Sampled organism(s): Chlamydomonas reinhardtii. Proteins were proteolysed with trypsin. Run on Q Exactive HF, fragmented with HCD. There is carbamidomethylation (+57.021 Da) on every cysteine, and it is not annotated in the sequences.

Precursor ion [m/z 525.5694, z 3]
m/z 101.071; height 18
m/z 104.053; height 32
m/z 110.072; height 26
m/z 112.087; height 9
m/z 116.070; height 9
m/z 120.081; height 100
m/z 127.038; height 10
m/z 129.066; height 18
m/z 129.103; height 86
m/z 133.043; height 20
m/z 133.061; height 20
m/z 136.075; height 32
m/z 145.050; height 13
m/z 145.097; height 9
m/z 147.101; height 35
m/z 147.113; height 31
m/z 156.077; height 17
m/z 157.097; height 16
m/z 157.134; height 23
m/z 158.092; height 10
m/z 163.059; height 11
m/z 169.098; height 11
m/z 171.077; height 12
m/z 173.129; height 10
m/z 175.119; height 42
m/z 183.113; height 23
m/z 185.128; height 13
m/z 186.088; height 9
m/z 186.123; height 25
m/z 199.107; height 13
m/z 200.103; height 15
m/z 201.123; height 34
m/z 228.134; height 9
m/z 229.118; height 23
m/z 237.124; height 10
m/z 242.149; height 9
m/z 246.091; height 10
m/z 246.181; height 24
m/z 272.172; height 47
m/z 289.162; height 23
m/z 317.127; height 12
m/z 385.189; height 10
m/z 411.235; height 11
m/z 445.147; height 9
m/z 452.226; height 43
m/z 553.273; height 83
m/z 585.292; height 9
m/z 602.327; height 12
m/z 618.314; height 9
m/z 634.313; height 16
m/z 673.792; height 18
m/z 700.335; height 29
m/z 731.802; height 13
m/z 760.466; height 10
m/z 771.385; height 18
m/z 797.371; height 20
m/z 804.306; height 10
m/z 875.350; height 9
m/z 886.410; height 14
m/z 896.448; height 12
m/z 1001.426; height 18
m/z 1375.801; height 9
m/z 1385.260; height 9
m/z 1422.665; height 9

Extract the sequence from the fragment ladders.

A precursor at m/z 525.5694 with charge 3+ means a neutral mass of 1573.686 Da.

Reading the y ions from the C-terminus, with water plus a proton (19.018) as the start:
y1 175.119: +156.101 = R
y2 289.162: +114.043 = N
y3 452.226: +163.064 = Y
y4 553.273: +101.047 = T
y5 700.335: +147.062 = F
y6 771.385: +71.050 = A
y7 886.410: +115.025 = D
y8 1001.426: +115.016 = D
Difference between MH+ and the last y ion: 573.27 = a gap, not read here

Take a proton (1.007) as the start and read the b series from the N-terminus:
b2 229.118: +228.111 = tentatively D + L/I, or E + V, or M + P, order unknown
b ion 804.306: +575.188 = a gap, not read here
b ion 875.350: +71.044 = A

b 229.118 plus y 1001.426 differs from the neutral mass plus two protons by 345.16 = a gap, not read here

So far the sequence reads (228.111 Da)(345.16 Da)DDAFTYNR, with masses in place of the unread parts.

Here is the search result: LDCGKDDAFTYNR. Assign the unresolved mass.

228.111: LD, 228.111 by calculation
345.16: C(+57.02)GK, 345.147 by calculation
Whole peptide: calculated 1573.683 Da, measured 1573.686.

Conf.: 99%
Peak labels: 112.087 is R-NH3 immonium | 120.081 is F immonium | 133.043 is C(cam) immonium | 136.075 is Y immonium | 158.092 is y1-NH3 | 175.119 is y1 | 201.123 is a2 | 229.118 is b2 | 289.162 is y2 | 452.226 is y3 | 553.273 is y4 | 673.792 is y11^2+ | 700.335 is y5 | 771.385 is y6 | 804.306 is b7 | 875.350 is b8 | 886.410 is y7 | 1001.426 is y8